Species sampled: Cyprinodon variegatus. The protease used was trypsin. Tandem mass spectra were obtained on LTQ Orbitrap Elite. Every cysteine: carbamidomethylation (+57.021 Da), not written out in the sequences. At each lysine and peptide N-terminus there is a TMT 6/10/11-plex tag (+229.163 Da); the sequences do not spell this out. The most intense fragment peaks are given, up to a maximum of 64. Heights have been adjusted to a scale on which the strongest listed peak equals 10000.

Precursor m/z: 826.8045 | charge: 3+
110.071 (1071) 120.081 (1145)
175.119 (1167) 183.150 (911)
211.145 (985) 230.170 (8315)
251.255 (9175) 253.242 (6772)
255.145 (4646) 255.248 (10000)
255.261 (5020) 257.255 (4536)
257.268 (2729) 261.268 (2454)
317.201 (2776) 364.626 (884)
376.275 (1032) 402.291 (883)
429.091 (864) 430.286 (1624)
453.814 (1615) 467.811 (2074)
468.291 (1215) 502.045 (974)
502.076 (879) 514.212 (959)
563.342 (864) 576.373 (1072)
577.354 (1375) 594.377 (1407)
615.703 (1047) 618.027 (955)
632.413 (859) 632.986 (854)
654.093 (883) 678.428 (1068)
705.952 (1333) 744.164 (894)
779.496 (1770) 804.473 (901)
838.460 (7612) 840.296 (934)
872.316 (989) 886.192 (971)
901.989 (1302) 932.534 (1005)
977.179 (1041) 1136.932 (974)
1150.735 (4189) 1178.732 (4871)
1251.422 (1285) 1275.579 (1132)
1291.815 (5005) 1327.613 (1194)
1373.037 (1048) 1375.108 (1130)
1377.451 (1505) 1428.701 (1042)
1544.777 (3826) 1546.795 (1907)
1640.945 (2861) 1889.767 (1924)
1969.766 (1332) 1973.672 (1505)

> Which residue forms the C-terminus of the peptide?
Arginine (R).

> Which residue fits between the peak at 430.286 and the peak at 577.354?
It works out to 147.068, which fits phenylalanine (F) (residue mass 147.068).

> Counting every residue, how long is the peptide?
Residue count: 17.

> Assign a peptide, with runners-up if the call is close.
SIFKPFIFSDCPIPVPR
Confidence: 99%

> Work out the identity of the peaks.
230.170 = tag ion, 838.460 = y7+, 1291.815 = b7+, 1178.732 = b6+, 255.145 = y2-NH3+, 1150.735 = a6+, 1544.777 = y13+, 1640.945 = b10+, 317.201 = b1+, 467.811 = b4++, 430.286 = b2+, 577.354 = b3+, 468.291 = y4+, 175.119 = y1+, 120.081 = imm. F, 678.428 = y6+, 402.291 = a2+

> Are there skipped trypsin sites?
None present.

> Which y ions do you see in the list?
y1, y4, y6, y7 and y13.